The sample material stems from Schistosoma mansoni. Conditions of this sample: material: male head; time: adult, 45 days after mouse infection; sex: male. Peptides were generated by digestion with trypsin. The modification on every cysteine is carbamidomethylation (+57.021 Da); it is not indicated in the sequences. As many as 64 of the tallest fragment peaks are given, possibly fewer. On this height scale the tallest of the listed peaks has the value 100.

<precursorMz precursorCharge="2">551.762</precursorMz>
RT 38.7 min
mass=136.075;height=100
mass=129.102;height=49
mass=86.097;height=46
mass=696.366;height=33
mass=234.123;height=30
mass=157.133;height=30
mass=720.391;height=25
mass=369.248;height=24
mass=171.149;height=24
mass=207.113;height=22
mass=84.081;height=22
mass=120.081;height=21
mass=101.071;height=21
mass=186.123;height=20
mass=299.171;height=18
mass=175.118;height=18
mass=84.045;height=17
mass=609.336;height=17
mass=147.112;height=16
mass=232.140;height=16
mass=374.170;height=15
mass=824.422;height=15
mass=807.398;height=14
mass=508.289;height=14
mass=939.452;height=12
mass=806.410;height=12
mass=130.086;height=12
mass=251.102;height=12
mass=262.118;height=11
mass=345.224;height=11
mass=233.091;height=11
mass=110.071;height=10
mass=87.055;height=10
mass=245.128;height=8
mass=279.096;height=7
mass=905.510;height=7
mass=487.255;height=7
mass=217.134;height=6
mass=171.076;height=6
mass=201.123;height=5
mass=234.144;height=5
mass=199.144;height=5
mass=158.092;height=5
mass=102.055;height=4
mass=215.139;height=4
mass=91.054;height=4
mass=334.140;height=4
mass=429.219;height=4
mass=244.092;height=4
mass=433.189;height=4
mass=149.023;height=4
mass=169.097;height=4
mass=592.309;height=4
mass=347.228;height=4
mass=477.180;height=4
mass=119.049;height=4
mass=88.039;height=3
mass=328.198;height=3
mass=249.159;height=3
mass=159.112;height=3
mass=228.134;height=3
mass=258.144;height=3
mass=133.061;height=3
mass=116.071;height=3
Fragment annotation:
  175.118 y1
  232.140 y2
  345.224 y3
  508.289 y4
  609.336 y5
  696.366 y6
  824.422 y7
  939.452 y8
  279.096 b2
  158.092 y1-NH3
  328.198 y3-NH3
  592.309 y5-NH3
  806.410 y7-H2O
  807.398 y7-NH3
  251.102 a2
  84.045 immonium Q-NH3
  86.097 immonium L/I
  88.039 immonium D
  101.071 immonium Q
  136.075 immonium Y
Match: YDQSTYIGR - confident
Formula: C48H71N13O17 | Explained intensity: 44% | Backbone bonds with an ion: 8 of 8 | Source protein: Sidoreflexin (A0A5K4EZF7) | Protein positions: 21-29 | Protein's organism: Schistosoma mansoni | Neutral mass: 1101.509 Da